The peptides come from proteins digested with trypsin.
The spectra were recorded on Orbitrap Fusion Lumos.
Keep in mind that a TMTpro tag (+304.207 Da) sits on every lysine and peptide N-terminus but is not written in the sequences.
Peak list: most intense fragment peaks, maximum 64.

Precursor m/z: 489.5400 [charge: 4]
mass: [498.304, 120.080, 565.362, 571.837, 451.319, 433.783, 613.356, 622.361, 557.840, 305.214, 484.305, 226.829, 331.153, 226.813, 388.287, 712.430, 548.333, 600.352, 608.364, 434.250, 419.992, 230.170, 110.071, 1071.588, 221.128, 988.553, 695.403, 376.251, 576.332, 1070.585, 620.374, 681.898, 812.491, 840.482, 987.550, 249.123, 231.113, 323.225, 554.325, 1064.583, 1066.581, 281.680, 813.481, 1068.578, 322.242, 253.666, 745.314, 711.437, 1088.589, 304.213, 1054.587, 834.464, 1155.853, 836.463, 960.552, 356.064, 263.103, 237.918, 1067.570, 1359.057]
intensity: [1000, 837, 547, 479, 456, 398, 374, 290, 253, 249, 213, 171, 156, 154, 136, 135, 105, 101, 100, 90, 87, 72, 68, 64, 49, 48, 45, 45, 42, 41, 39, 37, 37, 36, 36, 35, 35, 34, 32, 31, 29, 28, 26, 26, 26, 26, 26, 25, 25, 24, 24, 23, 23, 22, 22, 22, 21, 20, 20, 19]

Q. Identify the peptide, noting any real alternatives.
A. EKEFTFNK, probability 0.99

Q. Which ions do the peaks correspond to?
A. y1 451.32 | y2 565.36 | y3 712.43 | y4 813.48 | y5 960.55 | b2²⁺ 433.78 | b3²⁺ 498.30 | b4²⁺ 571.84 | b5²⁺ 622.36 | y2-NH3 548.33 | y3-NH3 695.40 | b5-H2O²⁺ 613.36 | int(FT-CO) 221.13 | int(FT-H2O) 231.11 | int(FT) 249.12 | imm. F 120.08 | tag ion 305.21

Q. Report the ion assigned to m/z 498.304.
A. Ion: b3²⁺. m/z: 498.304. Corresponds to the first 3 residues (EKE), charge 2+.

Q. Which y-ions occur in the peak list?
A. y1, y2, y3, y4 and y5.